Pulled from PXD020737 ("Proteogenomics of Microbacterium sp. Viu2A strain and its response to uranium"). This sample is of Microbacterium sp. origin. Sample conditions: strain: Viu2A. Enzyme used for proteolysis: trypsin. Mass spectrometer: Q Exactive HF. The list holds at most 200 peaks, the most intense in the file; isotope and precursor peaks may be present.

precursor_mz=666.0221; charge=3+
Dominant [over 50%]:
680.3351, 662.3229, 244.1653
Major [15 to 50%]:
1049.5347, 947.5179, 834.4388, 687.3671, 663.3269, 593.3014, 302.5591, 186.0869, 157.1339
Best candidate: HGLVDASLGQAIFNDTLPK
Confidence: 90%
Modifications: none
Theoretical neutral mass: 1995.0425 Da
Bond coverage: 6 of 18
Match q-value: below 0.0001
Observed mass: 1995.044 Da
Fragment matches:
  244.1653 y2
  687.3671 y6
  834.4388 y7
  947.5179 y8
  593.3014 b6
  680.3351 b7
  1049.5347 b11
  662.3229 b7-18
  186.0869 internal GQ
  663.3269 b7-18 M+1